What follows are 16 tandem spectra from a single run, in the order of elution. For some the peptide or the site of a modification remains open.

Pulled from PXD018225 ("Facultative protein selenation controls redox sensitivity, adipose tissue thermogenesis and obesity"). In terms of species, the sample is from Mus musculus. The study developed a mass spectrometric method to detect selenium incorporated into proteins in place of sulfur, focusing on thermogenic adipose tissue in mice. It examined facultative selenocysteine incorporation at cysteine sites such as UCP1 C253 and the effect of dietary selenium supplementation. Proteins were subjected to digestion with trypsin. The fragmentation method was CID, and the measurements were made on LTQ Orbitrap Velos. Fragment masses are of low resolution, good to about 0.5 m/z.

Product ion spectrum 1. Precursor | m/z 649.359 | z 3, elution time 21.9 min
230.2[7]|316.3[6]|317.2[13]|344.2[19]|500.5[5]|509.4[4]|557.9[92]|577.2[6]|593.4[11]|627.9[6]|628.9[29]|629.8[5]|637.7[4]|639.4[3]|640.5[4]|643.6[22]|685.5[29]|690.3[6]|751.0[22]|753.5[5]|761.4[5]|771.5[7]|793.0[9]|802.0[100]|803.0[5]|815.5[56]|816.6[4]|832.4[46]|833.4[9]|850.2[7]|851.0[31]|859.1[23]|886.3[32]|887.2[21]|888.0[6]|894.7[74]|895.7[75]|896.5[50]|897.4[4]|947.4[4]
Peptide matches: {"[TMT6plex]-NPSNK[TMT6plex]DAALMEAAR": "firm, 99%"}
Explained intensity: 64% | Bonds covered: 11 of 13 | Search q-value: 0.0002
Annotation: y3 = 317.2; y5 = 577.2; y6 = 690.3; y7 = 761.4; y8 = 832.4; y9 = 947.4; y12^2 = 753.5; y13^2 = 802.0; b1 = 344.2; b6^2 = 557.9; b7^2 = 593.4; b8^2 = 628.9; b9^2 = 685.5; b10^2 = 751.0; b11^2 = 815.5; b12^2 = 851.0; b13^2 = 886.3; y13-H2O^2 = 793.0; a1 = 316.3; precursor-H2O^3 = 643.6; y8 iso1 = 833.4

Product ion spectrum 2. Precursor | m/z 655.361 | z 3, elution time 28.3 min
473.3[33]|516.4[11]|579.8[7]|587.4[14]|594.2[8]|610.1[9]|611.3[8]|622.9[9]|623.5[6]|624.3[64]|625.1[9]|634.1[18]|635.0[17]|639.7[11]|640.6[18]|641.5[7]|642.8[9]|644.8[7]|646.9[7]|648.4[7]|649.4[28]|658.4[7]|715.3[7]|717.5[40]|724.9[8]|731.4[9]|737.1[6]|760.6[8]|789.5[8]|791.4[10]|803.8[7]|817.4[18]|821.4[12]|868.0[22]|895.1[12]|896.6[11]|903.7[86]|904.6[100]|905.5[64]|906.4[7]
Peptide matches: {"[TMT6plex]-TNAAAMNMGRPFPK[TMT6plex]": "firm, 99%"}
Explained intensity: 32% | Bonds covered: 8 of 13 | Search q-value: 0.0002
Annotation: y2 = 473.3; y4 = 717.5; y11^2 = 724.9; y12^2 = 760.6; y13^2 = 817.4; b3 = 516.4; b4 = 587.4; b5 = 658.4; b6 = 789.5; b10^2 = 624.3; precursor-H2O^3 = 649.4

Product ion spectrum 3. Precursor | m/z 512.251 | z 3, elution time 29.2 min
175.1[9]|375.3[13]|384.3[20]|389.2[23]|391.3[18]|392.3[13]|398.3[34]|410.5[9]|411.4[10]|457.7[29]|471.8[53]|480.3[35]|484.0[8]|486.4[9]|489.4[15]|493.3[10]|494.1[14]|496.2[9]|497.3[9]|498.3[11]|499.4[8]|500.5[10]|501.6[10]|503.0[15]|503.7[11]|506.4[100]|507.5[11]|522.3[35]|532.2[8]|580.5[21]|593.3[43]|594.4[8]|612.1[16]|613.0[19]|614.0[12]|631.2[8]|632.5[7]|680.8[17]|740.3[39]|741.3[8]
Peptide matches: {"[TMT6plex]-IHSC[Nethylmaleimide]FAMTDR": "firm, 99%"}
Explained intensity: 54% | Bonds covered: 6 of 9 | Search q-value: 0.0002
Annotation: y1 = 175.1; y3 = 391.3; y4 = 522.3; y5 = 593.3; y6 = 740.3; b2 = 480.3; b5^2 = 471.8; b9^2 = 680.8; b6-H2O^2 = 498.3; b4^2 or y9^3 = 398.3; precursor-H2O^3 = 506.4; y5 iso1 = 594.4; y6 iso1 = 741.3

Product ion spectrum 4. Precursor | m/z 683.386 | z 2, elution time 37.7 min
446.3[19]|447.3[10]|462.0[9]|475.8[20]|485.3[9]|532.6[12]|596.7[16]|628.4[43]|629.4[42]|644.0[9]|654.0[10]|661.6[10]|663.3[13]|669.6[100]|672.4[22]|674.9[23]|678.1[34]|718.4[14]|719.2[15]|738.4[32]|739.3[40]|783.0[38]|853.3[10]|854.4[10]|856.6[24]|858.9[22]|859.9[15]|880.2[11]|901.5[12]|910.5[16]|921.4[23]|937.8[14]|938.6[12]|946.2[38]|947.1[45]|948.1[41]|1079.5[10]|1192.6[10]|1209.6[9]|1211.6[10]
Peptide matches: {"[TMT6plex]-GLIDYETGIR": "good, 90%"}
Explained intensity: 14% | Bonds covered: 4 of 9 | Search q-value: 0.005
Annotation: y4 = 446.3; y6 = 738.4; y7 = 853.3; y9 = 1079.5; b4 = 628.4; a3 = 485.3

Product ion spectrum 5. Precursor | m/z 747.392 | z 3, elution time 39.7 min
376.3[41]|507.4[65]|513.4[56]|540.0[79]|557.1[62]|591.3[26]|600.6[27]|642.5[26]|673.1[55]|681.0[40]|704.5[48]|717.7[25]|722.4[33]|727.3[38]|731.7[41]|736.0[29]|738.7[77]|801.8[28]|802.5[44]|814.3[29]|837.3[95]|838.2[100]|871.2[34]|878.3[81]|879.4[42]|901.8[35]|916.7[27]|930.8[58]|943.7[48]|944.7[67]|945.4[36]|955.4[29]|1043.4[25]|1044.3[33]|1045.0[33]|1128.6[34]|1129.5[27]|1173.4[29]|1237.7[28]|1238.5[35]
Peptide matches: {"[TMT6plex]-VSGAAAQQAVSYPDNLTYR": "tentative, 60%"}
Annotation: y7 = 878.3; y9 = 1128.6; b7 = 814.3; b9^2 = 507.4; b10^2 = 557.1; b11^2 = 600.6; b16^2 = 901.8; b11-H2O^2 = 591.3; b12-H2O^2 = 673.1; y7 iso1 = 879.4; y9 iso1 = 1129.5

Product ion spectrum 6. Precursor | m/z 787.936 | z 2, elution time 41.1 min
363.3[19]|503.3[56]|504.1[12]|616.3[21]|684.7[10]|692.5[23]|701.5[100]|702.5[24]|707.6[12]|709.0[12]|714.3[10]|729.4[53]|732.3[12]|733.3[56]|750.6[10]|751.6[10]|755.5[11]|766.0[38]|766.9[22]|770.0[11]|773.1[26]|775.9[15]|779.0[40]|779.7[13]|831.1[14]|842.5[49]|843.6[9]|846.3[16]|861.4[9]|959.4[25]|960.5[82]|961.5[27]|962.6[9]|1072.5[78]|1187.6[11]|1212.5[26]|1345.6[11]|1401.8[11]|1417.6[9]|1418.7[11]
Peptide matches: {"[TMT6plex]-SADLLLPSADTSR": "firm, 99%"}
Explained intensity: 47% | Bonds covered: 6 of 12 | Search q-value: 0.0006
Annotation: y3 = 363.3; y7 = 733.3; y8 = 846.3; y9 = 959.4; y10 = 1072.5; y11 = 1187.6; b3 = 503.3; b4 = 616.3; b5 = 729.4; b6 = 842.5; b10 = 1212.5; precursor-H2O^2 = 779.0; b3 iso1 = 504.1; b6 iso1 = 843.6

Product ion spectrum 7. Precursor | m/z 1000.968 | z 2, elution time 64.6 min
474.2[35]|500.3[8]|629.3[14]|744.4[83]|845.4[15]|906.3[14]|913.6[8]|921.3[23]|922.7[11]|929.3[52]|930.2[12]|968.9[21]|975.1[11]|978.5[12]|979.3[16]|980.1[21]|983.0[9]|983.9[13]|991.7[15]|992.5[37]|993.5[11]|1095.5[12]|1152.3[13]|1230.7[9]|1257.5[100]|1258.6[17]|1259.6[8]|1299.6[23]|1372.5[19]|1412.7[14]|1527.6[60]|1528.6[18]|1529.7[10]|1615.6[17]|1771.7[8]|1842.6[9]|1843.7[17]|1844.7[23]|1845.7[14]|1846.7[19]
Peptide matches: {"[TMT6plex]-GVNEDTYSGFLDC[Nethylmaleimide]AR": "firm, 99%"}
Explained intensity: 53% | Bonds covered: 9 of 14 | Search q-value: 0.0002
Annotation: y3 = 474.2; y7 = 906.3; y10 = 1257.5; y11 = 1372.5; y13 = 1615.6; b3 = 500.3; b4 = 629.3; b5 = 744.4; b6 = 845.4; b8 = 1095.5; b10 = 1299.6; b11 = 1412.7; b12 = 1527.6; y10 iso1 = 1258.6; b12 iso1 = 1528.6

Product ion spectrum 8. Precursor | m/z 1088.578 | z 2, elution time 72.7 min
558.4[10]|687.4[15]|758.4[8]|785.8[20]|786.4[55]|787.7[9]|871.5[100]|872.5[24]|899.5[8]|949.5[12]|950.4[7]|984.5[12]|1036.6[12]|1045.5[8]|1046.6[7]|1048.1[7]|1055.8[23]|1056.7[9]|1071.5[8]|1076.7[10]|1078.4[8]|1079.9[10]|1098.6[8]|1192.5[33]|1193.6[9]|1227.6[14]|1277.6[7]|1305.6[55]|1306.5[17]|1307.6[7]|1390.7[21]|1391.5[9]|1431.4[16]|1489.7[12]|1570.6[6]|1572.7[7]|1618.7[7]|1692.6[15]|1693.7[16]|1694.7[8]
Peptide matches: {"[TMT6plex]-QAEEVYENIPGLC[Nethylmaleimide]K[TMT6plex]": "firm, 99%"}
Explained intensity: 70% | Bonds covered: 8 of 13 | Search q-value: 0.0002
Annotation: y5 = 871.5; y6 = 984.5; y7 = 1098.6; y8 = 1227.6; y9 = 1390.7; y10 = 1489.7; y11 = 1618.7; b3 = 558.4; b4 = 687.4; b5 = 786.4; b6 = 949.5; b7 = 1078.4; b8 = 1192.5; b9 = 1305.6; b12 = 1572.7; a5 = 758.4; a9 = 1277.6; y5 iso1 = 872.5; b6 iso1 = 950.4; b8 iso1 = 1193.6; b9 iso1 = 1306.5; y9 iso1 = 1391.5

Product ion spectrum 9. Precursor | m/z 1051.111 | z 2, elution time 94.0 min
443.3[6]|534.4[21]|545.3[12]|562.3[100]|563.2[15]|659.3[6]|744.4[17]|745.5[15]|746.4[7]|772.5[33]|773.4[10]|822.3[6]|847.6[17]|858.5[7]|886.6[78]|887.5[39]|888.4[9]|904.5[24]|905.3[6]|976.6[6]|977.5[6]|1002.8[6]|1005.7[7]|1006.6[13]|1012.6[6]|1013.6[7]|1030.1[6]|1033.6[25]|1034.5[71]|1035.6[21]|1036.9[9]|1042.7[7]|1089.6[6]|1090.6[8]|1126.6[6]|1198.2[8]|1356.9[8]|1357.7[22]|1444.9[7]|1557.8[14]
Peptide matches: {"[TMT6plex]-LSDLSPAVIAQTNWK[TMT6plex]": "good, 90%"}
Explained intensity: 23% | Bonds covered: 5 of 14 | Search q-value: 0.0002
Annotation: y2 = 562.3; y6 = 976.6; y7 = 1089.6; y10 = 1356.9; b3 = 545.3; b8 = 1012.6; y3-NH3 = 659.3; y2 iso1 = 563.2

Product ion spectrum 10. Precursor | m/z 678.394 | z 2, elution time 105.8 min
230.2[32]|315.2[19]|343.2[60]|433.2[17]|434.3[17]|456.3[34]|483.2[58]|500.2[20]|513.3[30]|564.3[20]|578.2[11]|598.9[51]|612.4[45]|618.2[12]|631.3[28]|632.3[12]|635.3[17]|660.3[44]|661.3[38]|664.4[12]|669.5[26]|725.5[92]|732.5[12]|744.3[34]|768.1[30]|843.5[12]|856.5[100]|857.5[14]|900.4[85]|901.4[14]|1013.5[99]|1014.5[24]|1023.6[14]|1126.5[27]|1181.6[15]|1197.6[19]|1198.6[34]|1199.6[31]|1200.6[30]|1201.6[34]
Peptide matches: {"[TMT6plex]-LLGVLMPC[Nethylmaleimide]R": "firm, 99%"}
Explained intensity: 62% | Bonds covered: 7 of 8 | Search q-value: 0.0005
Annotation: y3 = 500.2; y4 = 631.3; y5 = 744.3; y6 = 843.5; y7 = 900.4; y8 = 1013.5; b1 = 343.2; b2 = 456.3; b3 = 513.3; b4 = 612.4; b5 = 725.5; b6 = 856.5; b8 = 1181.6; y3-NH3 = 483.2; a1 = 315.2; precursor-H2O^2 = 669.5; y4 iso1 = 632.3; b6 iso1 = 857.5; y7 iso1 = 901.4; y8 iso1 = 1014.5

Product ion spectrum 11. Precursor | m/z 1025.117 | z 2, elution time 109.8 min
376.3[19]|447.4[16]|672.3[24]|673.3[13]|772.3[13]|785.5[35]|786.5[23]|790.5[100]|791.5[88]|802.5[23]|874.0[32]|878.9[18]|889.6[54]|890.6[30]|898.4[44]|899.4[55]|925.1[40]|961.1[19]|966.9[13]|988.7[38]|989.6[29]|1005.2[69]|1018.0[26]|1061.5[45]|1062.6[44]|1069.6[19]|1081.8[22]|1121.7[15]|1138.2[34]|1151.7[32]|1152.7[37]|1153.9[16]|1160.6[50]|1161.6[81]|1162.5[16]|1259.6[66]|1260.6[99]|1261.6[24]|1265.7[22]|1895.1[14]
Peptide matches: {"[TMT6plex]-GQQELLYVVPFVAK[TMT6plex]": "firm, 99%"}
Explained intensity: 42% | Bonds covered: 8 of 13 | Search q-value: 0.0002
Annotation: y1 = 376.3; y2 = 447.4; y5 = 790.5; y6 = 889.6; y7 = 988.7; y8 = 1151.7; b4 = 672.3; b5 = 785.5; b6 = 898.4; b7 = 1061.5; b8 = 1160.6; b9 = 1259.6; y5-H2O = 772.3; b4 iso1 = 673.3; y6 iso1 = 890.6; y7 iso1 = 989.6

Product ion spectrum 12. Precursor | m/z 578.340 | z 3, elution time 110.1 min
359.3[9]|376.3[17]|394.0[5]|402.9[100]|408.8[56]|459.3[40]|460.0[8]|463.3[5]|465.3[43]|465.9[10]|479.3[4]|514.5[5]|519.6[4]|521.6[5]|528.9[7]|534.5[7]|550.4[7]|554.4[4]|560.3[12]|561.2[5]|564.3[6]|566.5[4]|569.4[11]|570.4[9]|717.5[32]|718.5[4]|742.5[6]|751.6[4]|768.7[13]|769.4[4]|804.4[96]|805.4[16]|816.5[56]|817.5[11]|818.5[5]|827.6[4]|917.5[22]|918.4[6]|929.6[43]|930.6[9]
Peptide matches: {"[TMT6plex]-LLNFVLPNM[Oxidation]TLGR": "good, 90%"}
Explained intensity: 77% | Bonds covered: 4 of 12 | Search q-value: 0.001
Annotation: y7 = 804.4; y7^2 = 402.9; y8 = 917.5; y8^2 = 459.3; b4 = 717.5; b4^2 = 359.3; b5 = 816.5; b5^2 = 408.8; b6 = 929.6; b6^2 = 465.3; b11^2 = 751.6; b11-H2O^2 = 742.5; b4 iso1 = 718.5; y7 iso1 = 805.4; b5 iso1 = 817.5; y8 iso1 = 918.4; b6 iso1 = 930.6

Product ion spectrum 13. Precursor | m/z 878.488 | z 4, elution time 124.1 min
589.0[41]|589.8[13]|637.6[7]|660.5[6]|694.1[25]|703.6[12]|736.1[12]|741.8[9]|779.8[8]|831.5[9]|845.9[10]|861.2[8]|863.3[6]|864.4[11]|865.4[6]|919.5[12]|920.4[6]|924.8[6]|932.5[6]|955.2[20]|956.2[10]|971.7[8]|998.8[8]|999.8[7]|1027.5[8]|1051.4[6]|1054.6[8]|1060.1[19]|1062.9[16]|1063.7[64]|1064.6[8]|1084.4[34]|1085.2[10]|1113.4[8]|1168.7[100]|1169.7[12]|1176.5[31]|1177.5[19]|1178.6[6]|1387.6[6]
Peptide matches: {"[TMT6plex]-LPPLPSLTSQPHQVLASEPIPFSDLQQVSR": "good, 90%"}
Explained intensity: 28% | Bonds covered: 6 of 29 | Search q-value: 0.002
Annotation: y8 = 932.5; y10 = 1176.5; y10^2 = 589.0; y12^2 = 694.1; b14^2 = 863.3; b15^2 = 919.5; b16^2 = 955.2; b17^2 or y18-H2O^2 = 998.8; b18-NH3^2 or b18-H2O^2 = 1054.6; y10 iso1 = 1177.5

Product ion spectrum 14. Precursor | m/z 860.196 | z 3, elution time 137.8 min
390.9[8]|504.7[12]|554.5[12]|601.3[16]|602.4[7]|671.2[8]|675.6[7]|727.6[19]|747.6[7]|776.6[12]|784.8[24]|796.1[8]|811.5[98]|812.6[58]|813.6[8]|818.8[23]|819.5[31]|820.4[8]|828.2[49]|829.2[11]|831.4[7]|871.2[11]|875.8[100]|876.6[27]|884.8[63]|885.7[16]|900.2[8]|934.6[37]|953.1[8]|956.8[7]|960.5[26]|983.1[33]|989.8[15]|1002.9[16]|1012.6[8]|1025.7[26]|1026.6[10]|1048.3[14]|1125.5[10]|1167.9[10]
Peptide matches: {"[TMT6plex]-IK[TMT6plex]DALC[Nethylmaleimide]LINSIPLPQK[TMT6plex]": "good, 90%"}
Explained intensity: 54% | Bonds covered: 6 of 15 | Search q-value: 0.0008
Annotation: y3 = 601.3; y5 = 811.5; y8 = 1125.5; b7^2 = 671.2; b8^2 = 727.6; b9^2 = 784.8; b10^2 = 828.2; b11^2 = 884.8; b13^2 = 989.8; y8-H2O^2 = 554.5; b11-H2O^2 = 875.8; y3 iso1 = 602.4; y5 iso1 = 812.6

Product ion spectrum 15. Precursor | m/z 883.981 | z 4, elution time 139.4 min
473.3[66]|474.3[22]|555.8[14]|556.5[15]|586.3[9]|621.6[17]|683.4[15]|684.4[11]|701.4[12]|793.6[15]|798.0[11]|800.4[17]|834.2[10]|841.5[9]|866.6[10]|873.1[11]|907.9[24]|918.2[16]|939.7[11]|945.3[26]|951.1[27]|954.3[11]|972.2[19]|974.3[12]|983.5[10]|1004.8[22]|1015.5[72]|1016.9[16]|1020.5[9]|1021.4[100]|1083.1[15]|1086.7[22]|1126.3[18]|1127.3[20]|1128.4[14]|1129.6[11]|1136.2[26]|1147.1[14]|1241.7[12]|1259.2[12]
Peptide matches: {"[TMT6plex]-EITQVQSLIQDTNDINDITYADLNLPK[TMT6plex]": "good, 90%"}
Explained intensity: 46% | Bonds covered: 9 of 26 | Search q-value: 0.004
Annotation: y2 = 473.3; y3 = 586.3; y15^2 = 974.3; b4 = 701.4; b5 = 800.4; b7 = 1015.5; b9 = 1241.7; b14^2 = 907.9; b16^2 = 1021.4; b13-H2O^2 = 841.5; y4-NH3 or b4-H2O = 683.4; y2 iso1 = 474.3

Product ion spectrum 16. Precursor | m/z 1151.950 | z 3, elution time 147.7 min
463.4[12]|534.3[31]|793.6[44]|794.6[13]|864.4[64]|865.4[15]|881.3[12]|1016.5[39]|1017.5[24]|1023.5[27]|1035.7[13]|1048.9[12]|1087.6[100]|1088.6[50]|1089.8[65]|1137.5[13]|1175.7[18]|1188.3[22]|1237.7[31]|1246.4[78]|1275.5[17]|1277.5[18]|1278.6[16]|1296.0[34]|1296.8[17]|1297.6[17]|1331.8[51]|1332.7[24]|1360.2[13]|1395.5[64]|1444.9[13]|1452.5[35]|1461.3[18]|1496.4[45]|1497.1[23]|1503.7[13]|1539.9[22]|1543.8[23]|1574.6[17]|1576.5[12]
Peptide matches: {"[TMT6plex]-VSMELGGLAPFIVFDSANVDQAVAGAMASK[TMT6plex]": "good, 90%"}
Explained intensity: 62% | Bonds covered: 13 of 29 | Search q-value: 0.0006
Annotation: y2 = 463.4; y3 = 534.3; y6 = 793.6; y7 = 864.4; y11 = 1277.5; b8 = 1016.5; b9 = 1087.6; b12 = 1444.9; b13 = 1543.8; b22^2 = 1246.4; b23^2 = 1296.0; b25^2 = 1360.2; b26^2 = 1395.5; b28^2 = 1496.4; b29^2 = 1539.9; b20-H2O^2 = 1137.5; y6 iso1 = 794.6; y7 iso1 = 865.4; b8 iso1 = 1017.5; b9 iso1 = 1088.6; y11 iso1 = 1278.6